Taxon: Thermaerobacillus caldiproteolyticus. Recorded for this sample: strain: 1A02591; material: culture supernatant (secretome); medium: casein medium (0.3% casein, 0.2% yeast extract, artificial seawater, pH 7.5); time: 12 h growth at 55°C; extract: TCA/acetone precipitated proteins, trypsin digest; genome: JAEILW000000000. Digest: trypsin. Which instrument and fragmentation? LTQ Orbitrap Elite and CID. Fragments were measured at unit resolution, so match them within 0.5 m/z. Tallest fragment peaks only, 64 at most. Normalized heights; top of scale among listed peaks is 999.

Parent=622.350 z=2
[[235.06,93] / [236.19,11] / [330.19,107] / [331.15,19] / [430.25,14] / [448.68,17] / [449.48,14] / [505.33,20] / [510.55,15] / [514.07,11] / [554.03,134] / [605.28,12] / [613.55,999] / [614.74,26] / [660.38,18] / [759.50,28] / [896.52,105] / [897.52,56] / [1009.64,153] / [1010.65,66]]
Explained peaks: 430.25 -> y4 | 759.50 -> y7 | 896.52 -> y8 | 1009.64 -> y9 | 554.03 -> y10^2 | 235.06 -> b2 | 330.19 -> b3-18 | 613.55 -> p-18^2 | 897.52 -> y8 isotope | 1010.65 -> y9 isotope
ID: HPLHVTEAALR, 0.99
Modifications: none; Theoretical neutral mass: 1242.6833 Da; Backbone bonds with an ion: 5 of 10; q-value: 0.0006; Protein match: Probable transaldolase (tal, A0A7V9Z5J5); Residues: 167-177; Taxon: Thermaerobacillus caldiproteolyticus; Observed mass: 1242.685 Da; Order taken from the database: V5-E7, A8-R11